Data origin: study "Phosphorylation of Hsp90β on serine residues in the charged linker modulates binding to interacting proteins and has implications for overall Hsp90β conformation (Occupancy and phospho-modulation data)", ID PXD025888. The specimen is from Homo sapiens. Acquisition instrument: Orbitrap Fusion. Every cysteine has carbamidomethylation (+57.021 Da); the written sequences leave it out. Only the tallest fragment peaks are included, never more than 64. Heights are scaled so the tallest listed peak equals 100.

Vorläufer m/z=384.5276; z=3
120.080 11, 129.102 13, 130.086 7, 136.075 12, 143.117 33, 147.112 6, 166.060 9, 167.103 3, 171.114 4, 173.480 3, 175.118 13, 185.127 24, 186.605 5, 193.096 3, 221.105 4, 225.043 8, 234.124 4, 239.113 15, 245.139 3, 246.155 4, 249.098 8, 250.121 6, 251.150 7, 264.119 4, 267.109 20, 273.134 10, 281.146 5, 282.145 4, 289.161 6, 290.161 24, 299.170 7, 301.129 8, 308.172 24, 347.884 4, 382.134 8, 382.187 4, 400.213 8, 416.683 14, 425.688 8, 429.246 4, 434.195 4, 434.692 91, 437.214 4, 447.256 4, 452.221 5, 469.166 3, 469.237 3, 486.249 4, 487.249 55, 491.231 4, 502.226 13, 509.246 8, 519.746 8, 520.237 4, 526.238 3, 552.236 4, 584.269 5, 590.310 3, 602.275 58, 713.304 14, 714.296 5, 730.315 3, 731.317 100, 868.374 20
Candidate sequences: {"LGIHEDSTNR[Label:13C(6)15N(4)]": "99%"}
Modified residues: a heavy SILAC label on R10
Elemental formula: C40[13C]6H76N12[15N]4O18
Theoretical neutral mass: 1150.5606 Da
Precursor error: +0.3 ppm
Share of listed intensity explained: 68%
Protein match: Heat shock protein HSP 90-beta (HSP90AB1, P08238)
Observed mass: 1150.561 Da
Order taken from the database: none
Peak labels: 731.317 (y6), 434.692 (y7^2), 602.275 (y5), 487.249 (y4), 143.117 (a2), 185.127 (y1), 308.172 (GIH internal), 267.109 (HE internal), 868.374 (y7), 239.113 (HE-28 internal), 713.304 (y6-18), 249.098 (HE-18 internal), 382.134 (HED internal), 519.746 (y9^2), 425.688 (y7-18^2), 400.213 (y3), 251.150 (IH internal), 299.170 (y2), 714.296 (y6-17), 584.269 (y5-18), 282.145 (y2-17), 437.214 (GIHE internal), 171.114 (b2), 491.231 (y8^2), 469.237 (y4-18), 469.166 (HEDS internal)